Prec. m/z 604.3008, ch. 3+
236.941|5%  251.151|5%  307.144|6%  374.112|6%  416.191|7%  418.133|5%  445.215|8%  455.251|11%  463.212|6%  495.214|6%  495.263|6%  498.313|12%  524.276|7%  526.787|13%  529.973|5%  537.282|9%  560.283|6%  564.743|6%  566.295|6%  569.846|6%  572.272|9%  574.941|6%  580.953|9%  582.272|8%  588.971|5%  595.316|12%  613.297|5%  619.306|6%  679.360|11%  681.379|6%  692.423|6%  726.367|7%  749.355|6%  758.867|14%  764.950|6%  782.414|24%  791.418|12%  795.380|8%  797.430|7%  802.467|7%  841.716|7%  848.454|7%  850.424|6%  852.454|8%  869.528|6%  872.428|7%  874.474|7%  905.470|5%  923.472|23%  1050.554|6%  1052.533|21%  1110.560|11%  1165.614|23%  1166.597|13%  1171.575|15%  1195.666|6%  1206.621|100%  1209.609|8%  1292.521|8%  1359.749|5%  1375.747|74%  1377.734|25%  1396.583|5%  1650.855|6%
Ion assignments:
y6: 852.454
y7: 923.472
y8: 1052.533
y9: 1165.614
y11: 1375.747
y13²⁺: 782.414
y14: 1650.855
y7-H2O: 905.470
y11-H2O²⁺: 679.360
b4-H2O: 418.133
Top hit: C[+57.0215]STSPLLEAC[+57.0215]EFLRK 0.99
Matched intensity: 28% | Cleavages seen: 7 of 14 | Protein: Lactotransferrin (LTF, P02788) | Measured neutral mass: 1809.881 Da | Order taken from the database: T3-S4, P5-L6, C10-K15

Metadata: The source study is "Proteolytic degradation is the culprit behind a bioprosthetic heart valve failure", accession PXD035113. The material is from Homo sapiens. Digested with trypsin. Which instrument? maXis.